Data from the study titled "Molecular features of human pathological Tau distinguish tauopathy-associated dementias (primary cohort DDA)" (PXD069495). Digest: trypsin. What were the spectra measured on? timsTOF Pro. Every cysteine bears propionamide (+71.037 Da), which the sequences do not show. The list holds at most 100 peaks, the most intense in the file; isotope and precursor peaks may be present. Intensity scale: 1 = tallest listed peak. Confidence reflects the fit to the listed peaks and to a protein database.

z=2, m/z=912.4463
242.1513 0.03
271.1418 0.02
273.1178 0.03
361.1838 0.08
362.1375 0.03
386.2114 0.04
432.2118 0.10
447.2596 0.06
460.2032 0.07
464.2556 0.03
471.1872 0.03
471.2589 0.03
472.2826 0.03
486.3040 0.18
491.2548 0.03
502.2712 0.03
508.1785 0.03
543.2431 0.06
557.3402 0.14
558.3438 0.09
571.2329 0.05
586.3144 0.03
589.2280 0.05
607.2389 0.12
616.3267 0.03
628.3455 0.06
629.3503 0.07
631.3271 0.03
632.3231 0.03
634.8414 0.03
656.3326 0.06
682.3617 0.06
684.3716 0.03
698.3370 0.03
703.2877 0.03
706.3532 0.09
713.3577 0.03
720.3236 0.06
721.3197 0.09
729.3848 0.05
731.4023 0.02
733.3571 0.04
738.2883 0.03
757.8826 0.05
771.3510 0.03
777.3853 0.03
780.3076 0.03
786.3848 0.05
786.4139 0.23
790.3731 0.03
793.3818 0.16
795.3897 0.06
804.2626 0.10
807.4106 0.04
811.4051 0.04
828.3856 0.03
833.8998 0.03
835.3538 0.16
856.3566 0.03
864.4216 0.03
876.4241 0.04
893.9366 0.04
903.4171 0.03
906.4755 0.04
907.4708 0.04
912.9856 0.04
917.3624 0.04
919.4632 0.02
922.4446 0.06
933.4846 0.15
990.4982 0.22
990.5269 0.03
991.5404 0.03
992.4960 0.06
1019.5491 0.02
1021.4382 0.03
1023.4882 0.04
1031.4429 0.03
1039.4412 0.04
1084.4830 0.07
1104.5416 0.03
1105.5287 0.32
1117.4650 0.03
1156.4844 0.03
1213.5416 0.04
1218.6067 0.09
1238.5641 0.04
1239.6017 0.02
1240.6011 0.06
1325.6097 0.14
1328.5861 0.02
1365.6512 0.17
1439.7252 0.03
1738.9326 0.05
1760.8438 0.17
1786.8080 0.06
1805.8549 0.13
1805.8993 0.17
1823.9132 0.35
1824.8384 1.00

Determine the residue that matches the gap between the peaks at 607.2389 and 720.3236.
The gap equals 113.0847 and corresponds to leucine or isoleucine (L/I), which has a residue mass of 113.0841.

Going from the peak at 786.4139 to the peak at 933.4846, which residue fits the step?
The distance between the peaks is 147.0707, which fits the residue mass of phenylalanine (F), 147.0684.

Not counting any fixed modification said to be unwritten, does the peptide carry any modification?
Yes. Mods: oxidation on M6.

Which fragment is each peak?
{"786.41": "y8+", "990.50": "y10+", "486.30": "y4+", "933.48": "y9+", "557.34": "y5+", "607.24": "b6+", "432.21": "a5+", "558.34": "y5+ iso1", "460.20": "b5+", "543.24": "b6-CH4SO+", "720.32": "b7+", "589.23": "b6-H2O+", "729.38": "y7+", "1104.54": "y11+", "1021.44": "b10-NH3+"}

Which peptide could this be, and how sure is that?
ASSDVM(ox)LNGFGGDAPTLR
Confidence: firm, 99%